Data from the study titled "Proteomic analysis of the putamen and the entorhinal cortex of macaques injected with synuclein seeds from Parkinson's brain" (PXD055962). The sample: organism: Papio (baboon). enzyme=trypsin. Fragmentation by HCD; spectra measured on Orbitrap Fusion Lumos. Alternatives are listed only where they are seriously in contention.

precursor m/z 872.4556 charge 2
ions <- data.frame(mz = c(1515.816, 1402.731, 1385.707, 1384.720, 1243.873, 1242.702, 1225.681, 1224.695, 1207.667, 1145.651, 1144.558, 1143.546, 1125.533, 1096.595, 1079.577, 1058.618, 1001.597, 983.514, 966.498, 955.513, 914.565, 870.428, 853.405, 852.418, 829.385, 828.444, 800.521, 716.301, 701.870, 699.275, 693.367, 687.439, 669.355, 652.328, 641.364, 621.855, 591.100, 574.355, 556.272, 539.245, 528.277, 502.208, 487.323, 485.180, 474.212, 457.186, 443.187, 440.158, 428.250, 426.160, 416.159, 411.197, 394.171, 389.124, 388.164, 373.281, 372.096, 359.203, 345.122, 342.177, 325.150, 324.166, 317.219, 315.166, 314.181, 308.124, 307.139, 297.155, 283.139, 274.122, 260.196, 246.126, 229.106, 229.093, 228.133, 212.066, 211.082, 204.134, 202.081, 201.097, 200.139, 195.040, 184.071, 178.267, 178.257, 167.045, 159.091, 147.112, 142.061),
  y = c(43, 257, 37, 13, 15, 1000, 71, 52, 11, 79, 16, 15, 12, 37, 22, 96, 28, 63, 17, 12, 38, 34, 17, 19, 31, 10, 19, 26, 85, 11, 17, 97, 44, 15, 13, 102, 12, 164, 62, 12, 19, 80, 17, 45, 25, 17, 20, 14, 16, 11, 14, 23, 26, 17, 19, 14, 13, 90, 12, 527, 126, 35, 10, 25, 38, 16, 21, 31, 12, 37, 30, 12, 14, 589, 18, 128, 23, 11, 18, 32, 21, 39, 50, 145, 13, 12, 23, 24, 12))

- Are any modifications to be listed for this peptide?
  Reportable modification: yes; carbamidomethylation on C4.

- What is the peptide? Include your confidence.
  NNLC[+57.0215]PSGSNIISNLLK [99%]

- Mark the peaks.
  [(1242.70, "y12+"), (229.09, "b2+"), (342.18, "b3+"), (1402.73, "y13+"), (574.36, "y5+"), (212.07, "b2-NH3+"), (325.15, "b3-NH3+"), (621.86, "y12++"), (687.44, "y6+"), (1058.62, "y10+"), (701.87, "y13++"), (502.21, "b4+"), (1145.65, "y11+"), (1225.68, "y12-NH3+"), (556.27, "int PSGSNI"), (1224.70, "y12-H2O+"), (184.07, "int SN-H2O"), (485.18, "b4-NH3+"), (1515.82, "y14+"), (314.18, "a3+"), (914.57, "y8+"), (1385.71, "y13-NH3+"), (274.12, "int LC[+57.0215]"), (324.17, "b3-H2O+"), (201.10, "a2+"), (297.16, "int SNI-H2O"), (260.20, "y2+"), (1001.60, "y9+"), (315.17, "int SNI"), (474.21, "a4+"), (147.11, "y1+"), (211.08, "b2-H2O+"), (200.14, "int NL-CO"), (443.19, "int PSGSN"), (388.16, "int NLC[+57.0215]"), (800.52, "y7+"), (202.08, "int SN"), (228.13, "int NL"), (487.32, "y4+"), (428.25, "int SNII"), (373.28, "y3+"), (1384.72, "y13-H2O+"), (246.13, "int LC[+57.0215]-CO"), (345.12, "int C[+57.0215]PS")]

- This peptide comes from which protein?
  CD81 antigen (CD81, A0A8I5NPW7, Papio anubis), residues 210 to 225.

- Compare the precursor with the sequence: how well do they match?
  Error in ppm: -1.1 (calculated m/z 872.4565).